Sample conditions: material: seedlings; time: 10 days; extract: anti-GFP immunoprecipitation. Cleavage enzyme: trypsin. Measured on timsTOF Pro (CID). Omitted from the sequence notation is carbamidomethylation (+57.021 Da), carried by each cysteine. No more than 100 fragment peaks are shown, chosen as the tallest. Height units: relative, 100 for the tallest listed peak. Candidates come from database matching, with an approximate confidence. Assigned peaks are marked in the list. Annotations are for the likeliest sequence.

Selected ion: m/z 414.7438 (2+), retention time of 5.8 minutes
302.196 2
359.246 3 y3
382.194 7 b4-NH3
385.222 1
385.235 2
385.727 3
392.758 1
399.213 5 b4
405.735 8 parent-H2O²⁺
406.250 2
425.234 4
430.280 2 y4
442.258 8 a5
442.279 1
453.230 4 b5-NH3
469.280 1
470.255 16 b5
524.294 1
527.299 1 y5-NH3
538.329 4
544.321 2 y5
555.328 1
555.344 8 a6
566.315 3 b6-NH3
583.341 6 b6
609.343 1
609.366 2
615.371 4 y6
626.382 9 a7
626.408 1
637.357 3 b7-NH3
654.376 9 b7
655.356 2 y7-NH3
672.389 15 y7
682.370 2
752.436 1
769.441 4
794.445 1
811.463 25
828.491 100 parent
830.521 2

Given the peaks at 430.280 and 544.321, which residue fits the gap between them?
The peaks are 114.041 apart, matching asparagine (N) with residue mass 114.043.

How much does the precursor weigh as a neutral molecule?
The value is 827.473 Da, the product of (m/z − 1.00728) and 2.

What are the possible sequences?
RGANALAR, probability 0.99

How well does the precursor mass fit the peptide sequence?
+0.6 ppm, based on a calculated m/z of 414.7436.